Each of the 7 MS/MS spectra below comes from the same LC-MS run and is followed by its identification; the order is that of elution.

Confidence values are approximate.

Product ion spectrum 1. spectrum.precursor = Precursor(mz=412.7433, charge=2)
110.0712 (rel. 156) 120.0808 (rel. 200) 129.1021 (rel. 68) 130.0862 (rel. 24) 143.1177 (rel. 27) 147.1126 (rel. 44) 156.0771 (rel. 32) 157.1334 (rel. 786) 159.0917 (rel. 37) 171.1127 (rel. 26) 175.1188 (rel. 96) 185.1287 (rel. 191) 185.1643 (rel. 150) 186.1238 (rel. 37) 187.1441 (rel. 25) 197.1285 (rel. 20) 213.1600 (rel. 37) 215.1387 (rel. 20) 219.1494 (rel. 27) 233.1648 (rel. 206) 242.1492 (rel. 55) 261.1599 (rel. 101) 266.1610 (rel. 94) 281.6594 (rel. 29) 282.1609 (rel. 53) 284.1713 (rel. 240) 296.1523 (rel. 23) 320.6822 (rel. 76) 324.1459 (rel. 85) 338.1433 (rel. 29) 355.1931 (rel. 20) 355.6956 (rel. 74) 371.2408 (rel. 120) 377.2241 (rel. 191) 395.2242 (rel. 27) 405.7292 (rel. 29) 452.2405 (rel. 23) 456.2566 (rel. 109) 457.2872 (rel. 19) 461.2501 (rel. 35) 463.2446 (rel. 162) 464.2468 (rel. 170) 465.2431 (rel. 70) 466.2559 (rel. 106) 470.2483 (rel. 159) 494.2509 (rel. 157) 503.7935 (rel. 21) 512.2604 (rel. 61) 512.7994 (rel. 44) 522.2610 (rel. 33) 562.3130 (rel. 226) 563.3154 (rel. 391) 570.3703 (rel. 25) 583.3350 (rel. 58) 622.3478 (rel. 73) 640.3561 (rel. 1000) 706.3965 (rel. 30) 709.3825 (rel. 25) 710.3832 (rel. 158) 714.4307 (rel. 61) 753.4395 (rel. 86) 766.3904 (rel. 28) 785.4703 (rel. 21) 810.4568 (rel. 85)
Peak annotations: [(147.1126, "y1"), (284.1713, "y2"), (470.2483, "y3"), (583.3350, "y4"), (640.3561, "y5"), (320.6822, "y5^2"), (753.4395, "y6"), (377.2241, "y6^2"), (185.1287, "b2"), (242.1492, "b3"), (129.1021, "y1-H2O"), (130.0862, "y1-NH3"), (266.1610, "y2-H2O"), (452.2405, "y3-H2O"), (157.1334, "a2"), (143.1177, "int(LG-CO)"), (171.1127, "int(LG)"), (296.1523, "int(WH-CO)"), (324.1459, "int(WH)"), (494.2509, "int(GLWH)"), (110.0712, "imm. H"), (159.0917, "imm. W")]
Likeliest peptide: ALGLWHK
Conf.: almost certain, 99%
Other possibilities: n/a
Likely interfering peptide: IAEHAPFVPVR (3+, m/z 412.57): y1 175.1188, y3 371.2408, y6 714.4307, b7 766.3904, y7 785.4703

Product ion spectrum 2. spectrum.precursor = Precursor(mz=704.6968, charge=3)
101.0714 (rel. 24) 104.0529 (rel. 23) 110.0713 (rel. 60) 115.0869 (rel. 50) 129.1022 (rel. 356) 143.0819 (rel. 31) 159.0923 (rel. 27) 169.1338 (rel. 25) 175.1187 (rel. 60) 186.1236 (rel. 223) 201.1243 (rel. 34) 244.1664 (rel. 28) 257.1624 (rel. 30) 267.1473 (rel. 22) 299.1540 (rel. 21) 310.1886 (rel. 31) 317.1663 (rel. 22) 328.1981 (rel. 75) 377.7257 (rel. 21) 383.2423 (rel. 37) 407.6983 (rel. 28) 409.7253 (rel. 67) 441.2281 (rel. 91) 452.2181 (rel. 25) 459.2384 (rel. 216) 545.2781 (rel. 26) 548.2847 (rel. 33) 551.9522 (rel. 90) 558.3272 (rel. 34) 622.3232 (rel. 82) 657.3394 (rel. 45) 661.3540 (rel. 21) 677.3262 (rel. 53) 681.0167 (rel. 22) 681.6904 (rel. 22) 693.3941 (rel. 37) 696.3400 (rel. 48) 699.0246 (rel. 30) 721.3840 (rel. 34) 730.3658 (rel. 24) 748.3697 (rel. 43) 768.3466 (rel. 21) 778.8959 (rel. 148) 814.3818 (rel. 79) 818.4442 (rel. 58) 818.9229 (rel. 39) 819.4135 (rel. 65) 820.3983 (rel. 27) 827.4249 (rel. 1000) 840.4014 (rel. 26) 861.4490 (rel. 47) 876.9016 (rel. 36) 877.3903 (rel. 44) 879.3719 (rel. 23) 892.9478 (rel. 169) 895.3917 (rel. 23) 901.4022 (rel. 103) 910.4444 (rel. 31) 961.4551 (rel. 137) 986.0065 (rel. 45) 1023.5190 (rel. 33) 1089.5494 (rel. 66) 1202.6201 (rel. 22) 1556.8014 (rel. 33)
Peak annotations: [(175.1187, "y1"), (548.2847, "y4"), (677.3262, "y5"), (814.3818, "y6"), (407.6983, "y6^2"), (961.4551, "y7"), (1089.5494, "y8"), (545.2781, "y8^2"), (1202.6201, "y9"), (730.3658, "y11^2"), (1556.8014, "y12"), (778.8959, "y12^2"), (827.4249, "y13^2"), (892.9478, "y14^2"), (681.0167, "y17^3"), (143.0819, "b2"), (328.1981, "b4"), (459.2384, "b5"), (910.4444, "b9"), (1023.5190, "b10"), (657.3394, "y10-NH3^2"), (310.1886, "b4-H2O"), (441.2281, "b5-H2O"), (115.0869, "a2"), (699.0246, "precursor-NH3^3"), (186.1236, "int(GK)"), (257.1624, "int(AGK)"), (317.1663, "int(GKM)"), (693.3941, "int(PPEQLK)"), (101.0714, "imm. Q"), (104.0529, "imm. M"), (110.0713, "imm. H")]
Likeliest peptide: AAGKMPPEQLKFHEELMR
Conf.: almost certain, 99%
Other possibilities: n/a

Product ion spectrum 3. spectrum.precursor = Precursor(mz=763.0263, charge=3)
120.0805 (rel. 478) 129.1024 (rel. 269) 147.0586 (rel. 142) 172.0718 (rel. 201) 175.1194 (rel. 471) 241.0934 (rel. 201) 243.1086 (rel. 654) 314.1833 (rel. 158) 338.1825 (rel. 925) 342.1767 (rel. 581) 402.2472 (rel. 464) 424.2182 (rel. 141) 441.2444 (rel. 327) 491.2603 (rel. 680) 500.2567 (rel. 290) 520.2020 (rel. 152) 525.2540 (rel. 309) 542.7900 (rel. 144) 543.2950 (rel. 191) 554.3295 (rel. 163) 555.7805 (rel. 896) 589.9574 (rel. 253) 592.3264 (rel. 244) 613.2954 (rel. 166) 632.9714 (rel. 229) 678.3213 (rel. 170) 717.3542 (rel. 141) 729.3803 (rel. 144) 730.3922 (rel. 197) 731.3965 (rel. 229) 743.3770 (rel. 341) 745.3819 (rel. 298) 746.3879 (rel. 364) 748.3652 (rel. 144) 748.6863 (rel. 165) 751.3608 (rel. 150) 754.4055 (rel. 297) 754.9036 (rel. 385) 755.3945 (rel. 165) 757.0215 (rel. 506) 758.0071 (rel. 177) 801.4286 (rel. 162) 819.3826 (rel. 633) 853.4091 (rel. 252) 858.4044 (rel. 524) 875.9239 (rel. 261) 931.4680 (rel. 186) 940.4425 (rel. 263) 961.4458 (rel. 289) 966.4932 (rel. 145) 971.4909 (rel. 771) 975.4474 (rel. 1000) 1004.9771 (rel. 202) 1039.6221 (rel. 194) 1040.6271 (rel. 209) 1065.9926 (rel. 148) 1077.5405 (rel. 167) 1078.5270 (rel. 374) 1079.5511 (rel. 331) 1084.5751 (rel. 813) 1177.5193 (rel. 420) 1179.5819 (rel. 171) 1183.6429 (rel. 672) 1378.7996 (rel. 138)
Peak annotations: [(175.1194, "y1"), (338.1825, "y2"), (491.2603, "y8^2"), (555.7805, "y9^2"), (613.2954, "y10^2"), (520.2020, "b5"), (1177.5193, "b11"), (975.4474, "b18^2"), (819.3826, "y14-NH3^2"), (875.9239, "y15-NH3^2"), (940.4425, "y16-NH3^2"), (757.0215, "precursor-H2O^3"), (120.0805, "imm. F")]
Likeliest peptide: GGFEEIGSREDELTGSREYR
Conf.: highly likely, 90%
Other possibilities: n/a

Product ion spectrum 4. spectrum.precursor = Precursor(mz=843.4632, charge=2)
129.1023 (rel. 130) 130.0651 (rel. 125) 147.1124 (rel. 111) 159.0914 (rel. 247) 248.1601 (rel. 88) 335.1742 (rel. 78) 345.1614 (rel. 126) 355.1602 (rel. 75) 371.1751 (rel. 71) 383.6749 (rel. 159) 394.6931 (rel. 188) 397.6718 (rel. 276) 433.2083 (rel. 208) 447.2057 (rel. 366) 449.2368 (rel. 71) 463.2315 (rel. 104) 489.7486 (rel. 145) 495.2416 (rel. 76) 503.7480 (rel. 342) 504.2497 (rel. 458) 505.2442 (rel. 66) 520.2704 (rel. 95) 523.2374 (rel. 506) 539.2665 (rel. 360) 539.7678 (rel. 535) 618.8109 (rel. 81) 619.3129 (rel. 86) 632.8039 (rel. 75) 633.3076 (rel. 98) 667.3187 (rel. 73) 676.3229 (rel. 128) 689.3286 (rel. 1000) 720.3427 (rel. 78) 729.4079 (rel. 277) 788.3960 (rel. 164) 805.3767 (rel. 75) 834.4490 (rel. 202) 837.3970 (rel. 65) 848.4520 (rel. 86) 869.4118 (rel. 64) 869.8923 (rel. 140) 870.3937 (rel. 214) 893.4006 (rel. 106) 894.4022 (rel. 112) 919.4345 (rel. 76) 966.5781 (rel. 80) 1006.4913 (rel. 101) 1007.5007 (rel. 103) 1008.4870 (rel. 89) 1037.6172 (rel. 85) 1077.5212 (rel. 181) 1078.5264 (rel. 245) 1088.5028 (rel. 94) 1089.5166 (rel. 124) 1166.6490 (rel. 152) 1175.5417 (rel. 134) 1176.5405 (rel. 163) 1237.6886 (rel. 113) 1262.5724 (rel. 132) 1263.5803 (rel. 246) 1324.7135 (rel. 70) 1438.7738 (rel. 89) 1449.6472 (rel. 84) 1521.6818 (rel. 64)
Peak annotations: [(147.1124, "y1"), (248.1601, "y2"), (449.2368, "y4"), (520.2704, "y5"), (720.3427, "y7"), (729.4079, "y13^2"), (966.5781, "b8"), (1037.6172, "b9"), (1166.6490, "b10"), (1237.6886, "b11"), (1324.7135, "b12"), (1438.7738, "b13"), (129.1023, "y1-H2O"), (834.4490, "precursor-H2O^2")]
Likeliest peptide: LDINRIQLAEASNTK
Conf.: highly likely, 90%
Other possibilities: n/a

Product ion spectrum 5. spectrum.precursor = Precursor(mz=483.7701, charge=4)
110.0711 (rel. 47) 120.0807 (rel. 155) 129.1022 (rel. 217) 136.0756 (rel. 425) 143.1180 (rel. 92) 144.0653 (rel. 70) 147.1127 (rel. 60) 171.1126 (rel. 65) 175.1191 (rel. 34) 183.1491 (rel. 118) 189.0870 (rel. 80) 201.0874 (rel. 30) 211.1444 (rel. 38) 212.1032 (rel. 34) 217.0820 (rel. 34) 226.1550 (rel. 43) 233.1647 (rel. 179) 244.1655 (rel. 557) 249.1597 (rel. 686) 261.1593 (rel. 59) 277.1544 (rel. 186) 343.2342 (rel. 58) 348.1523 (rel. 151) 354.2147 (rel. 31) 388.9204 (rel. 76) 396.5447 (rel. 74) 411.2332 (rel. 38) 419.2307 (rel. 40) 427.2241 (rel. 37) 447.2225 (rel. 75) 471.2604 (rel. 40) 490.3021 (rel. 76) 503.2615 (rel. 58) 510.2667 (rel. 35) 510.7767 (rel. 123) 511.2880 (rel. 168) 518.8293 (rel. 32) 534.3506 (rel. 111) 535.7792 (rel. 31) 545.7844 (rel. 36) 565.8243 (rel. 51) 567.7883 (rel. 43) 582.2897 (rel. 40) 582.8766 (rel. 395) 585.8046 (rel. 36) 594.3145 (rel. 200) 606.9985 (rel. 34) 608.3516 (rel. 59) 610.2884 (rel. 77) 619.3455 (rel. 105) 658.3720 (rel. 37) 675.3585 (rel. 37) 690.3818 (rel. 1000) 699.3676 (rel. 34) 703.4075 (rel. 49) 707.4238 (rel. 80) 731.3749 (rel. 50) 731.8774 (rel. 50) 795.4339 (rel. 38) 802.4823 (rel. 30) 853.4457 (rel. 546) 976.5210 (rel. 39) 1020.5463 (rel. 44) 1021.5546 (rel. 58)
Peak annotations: [(175.1191, "y1"), (503.2615, "y8^2"), (567.7883, "y9^2"), (731.3749, "y12^2"), (795.4339, "y13^2"), (606.9985, "y15^3"), (343.2342, "b3"), (471.2604, "y8-CH4SO^2"), (731.8774, "y12^2 13C")]
Likeliest peptide: LKTKLDVEGILDEM(ox)RR
Conf.: highly likely, 90%
Other possibilities: n/a

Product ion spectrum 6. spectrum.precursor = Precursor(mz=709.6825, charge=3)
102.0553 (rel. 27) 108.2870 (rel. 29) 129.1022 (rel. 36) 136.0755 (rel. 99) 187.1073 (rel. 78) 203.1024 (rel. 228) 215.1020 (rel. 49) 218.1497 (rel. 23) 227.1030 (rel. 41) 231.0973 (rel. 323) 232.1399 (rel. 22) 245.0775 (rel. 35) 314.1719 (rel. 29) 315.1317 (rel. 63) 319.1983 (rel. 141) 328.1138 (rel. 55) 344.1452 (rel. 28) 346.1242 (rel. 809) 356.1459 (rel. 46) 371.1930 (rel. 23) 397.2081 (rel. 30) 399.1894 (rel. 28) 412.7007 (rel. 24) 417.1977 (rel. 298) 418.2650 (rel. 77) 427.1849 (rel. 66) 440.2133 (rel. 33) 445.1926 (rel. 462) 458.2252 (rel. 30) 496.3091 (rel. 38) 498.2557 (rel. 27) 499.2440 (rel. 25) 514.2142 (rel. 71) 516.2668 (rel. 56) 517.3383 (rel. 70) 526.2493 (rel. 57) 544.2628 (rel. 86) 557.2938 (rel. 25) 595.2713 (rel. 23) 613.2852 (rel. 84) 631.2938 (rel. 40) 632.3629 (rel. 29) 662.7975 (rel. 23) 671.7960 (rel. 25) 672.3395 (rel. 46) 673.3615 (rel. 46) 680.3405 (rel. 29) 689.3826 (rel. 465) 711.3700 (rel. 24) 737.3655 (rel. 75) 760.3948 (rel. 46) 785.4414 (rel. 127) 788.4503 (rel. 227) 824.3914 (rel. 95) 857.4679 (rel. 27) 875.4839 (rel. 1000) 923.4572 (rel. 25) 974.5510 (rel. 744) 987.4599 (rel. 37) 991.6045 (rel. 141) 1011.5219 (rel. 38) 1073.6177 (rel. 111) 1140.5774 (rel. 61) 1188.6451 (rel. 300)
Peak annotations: [(232.1399, "y2"), (680.3405, "y6"), (737.3655, "y7"), (824.3914, "y8"), (412.7007, "y8^2"), (987.4599, "y9"), (671.7960, "y12^2"), (785.4414, "b7"), (1011.5219, "b9"), (1140.5774, "b10"), (673.3615, "y7-CH4SO"), (760.3948, "y8-CH4SO"), (923.4572, "y9-CH4SO"), (662.7975, "y12-H2O^2"), (102.0553, "imm. E"), (136.0755, "imm. Y")]
Likeliest peptide: KVSVEELPEEYSGSM(ox)TLGR
Conf.: highly likely, 90%
Other possibilities: n/a
Likely interfering peptide: TEDVVSVGDVVTAK (2+, m/z 709.87): y2 218.1497, b2 231.0973, y3 319.1983, b3 346.1242, y4 418.2650, b4 445.1926, y5 517.3383, b5 544.2628, b6 631.2938, y6 632.3629, y7 689.3826, y8 788.4503, y9 875.4839, y10 974.5510, y11 1073.6177, y12 1188.6451

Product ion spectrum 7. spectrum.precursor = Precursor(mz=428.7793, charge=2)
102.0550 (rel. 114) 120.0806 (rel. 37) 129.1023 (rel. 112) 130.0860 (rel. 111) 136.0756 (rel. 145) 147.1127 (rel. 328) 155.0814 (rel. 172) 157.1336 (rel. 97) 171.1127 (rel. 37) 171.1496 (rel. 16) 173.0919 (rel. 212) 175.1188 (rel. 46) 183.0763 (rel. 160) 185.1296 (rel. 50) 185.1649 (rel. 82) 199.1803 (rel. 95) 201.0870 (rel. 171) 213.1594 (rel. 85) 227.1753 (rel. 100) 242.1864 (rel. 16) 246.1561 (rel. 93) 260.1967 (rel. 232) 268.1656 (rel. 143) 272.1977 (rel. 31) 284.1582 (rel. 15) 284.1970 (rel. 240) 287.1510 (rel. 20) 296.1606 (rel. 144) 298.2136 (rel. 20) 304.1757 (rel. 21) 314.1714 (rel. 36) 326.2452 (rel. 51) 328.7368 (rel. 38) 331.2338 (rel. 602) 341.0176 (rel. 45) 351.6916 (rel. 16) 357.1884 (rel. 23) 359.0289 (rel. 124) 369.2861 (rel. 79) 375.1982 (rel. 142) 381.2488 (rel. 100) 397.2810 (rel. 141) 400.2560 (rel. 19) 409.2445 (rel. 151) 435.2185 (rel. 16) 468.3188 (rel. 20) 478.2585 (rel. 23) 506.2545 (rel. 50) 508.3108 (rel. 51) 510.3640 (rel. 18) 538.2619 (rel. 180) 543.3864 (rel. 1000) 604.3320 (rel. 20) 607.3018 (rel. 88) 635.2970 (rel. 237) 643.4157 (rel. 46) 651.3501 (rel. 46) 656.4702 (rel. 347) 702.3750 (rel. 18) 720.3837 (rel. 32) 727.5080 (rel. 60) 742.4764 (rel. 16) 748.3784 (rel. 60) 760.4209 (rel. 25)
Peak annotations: [(147.1127, "y1"), (260.1967, "y2"), (331.2338, "y3"), (543.3864, "y5"), (272.1977, "y5^2"), (656.4702, "y6"), (328.7368, "y6^2"), (727.5080, "y7"), (201.0870, "b2"), (314.1714, "b3"), (129.1023, "y1-H2O"), (130.0860, "y1-NH3"), (242.1864, "y2-H2O"), (183.0763, "b2-H2O"), (296.1606, "b3-H2O"), (409.2445, "b4-H2O"), (508.3108, "b5-H2O"), (102.0550, "a1"), (173.0919, "a2"), (157.1336, "int(AI-CO)"), (171.1127, "int(VA)"), (185.1296, "int(AI)"), (185.1649, "int(LV-CO)"), (199.1803, "int(IL-CO)"), (213.1594, "int(LV)"), (227.1753, "int(IL)"), (284.1970, "int(LVA)"), (298.2136, "int(AIL)"), (326.2452, "int(ILV)"), (397.2810, "int(AILV)")]
Likeliest peptide: EAILVAIK
Conf.: almost certain, 99%
Other possibilities: n/a
Likely interfering peptide: FRMAELYEAR (3+, m/z 429.22): y1 175.1188, y2 246.1561, b2 304.1757, y3 375.1982, b3 435.2185, b4 506.2545, y4 538.2619, b5 635.2970, y5 651.3501, b6 748.3784

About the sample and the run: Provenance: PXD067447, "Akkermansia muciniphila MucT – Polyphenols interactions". Source organism: Akkermansia muciniphila ATCC BAA-835. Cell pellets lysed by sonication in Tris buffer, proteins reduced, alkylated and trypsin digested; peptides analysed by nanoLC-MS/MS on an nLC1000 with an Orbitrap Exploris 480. Sample details: strain: MucT (ATCC BAA-835); material: cells; medium: basal medium; treatment: vehicle control; time: 12 h. Digestion protease: trypsin. The fragmentation method was HCD, and the measurements were made on Orbitrap Exploris 480.